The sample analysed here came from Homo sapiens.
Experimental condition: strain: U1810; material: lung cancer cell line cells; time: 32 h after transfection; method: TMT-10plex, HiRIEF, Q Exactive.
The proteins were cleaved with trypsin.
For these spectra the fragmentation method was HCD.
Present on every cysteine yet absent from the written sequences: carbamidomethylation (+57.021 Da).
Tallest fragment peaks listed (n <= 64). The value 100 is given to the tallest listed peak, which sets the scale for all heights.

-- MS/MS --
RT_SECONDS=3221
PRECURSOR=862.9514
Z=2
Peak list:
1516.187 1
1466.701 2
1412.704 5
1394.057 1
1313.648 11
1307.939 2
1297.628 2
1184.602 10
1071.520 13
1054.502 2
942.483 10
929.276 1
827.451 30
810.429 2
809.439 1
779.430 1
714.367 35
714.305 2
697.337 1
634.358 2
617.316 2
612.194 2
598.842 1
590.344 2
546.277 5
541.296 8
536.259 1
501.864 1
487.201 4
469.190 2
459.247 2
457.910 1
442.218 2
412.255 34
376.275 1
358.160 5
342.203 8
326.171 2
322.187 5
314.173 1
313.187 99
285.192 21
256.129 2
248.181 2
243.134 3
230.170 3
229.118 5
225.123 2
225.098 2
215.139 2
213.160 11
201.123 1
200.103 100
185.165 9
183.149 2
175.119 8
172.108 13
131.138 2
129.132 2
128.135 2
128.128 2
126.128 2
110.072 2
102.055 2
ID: (carb)-GVLVEIEDLPASHFR
Confidence: almost certain
Modifications: carbamylation on the N-terminus
Molecular formula: C77H121N21O24
Calculated mass: 1723.8893 Da
Precursor mass error: -0.6 ppm
Bond coverage: 13 of 14
From protein: Ras GTPase-activating-like protein IQGAP3 (IQGAP3, Q86VI3)
Protein positions: 1546-1560
Identified fragments:
y1	175.119
y2	322.187
y3	459.247
y4	546.277
y5	617.316
y6	714.367
y7	827.451
y8	942.483
y9	1071.520
y9++	536.259
y10	1184.602
y11	1313.648
y12	1412.704
b2	200.103
b3	313.187
b4	412.255
b5	541.296
y3-NH3	442.218
y6-NH3	697.337
y7-H2O	809.439
y7-NH3	810.429
y9-NH3	1054.502
a2	172.108
a3	285.192
internal VL-CO	185.165
internal VE-CO	201.123
internal VL	213.160
internal EI-CO	215.139
internal SH	225.098
internal EI-H2O	225.123
internal VE	229.118
internal EI	243.134
internal PAS	256.129
internal DLP	326.171
internal LVE	342.203
internal IED	358.160
internal EIED	487.201
immonium E	102.055
immonium H	110.072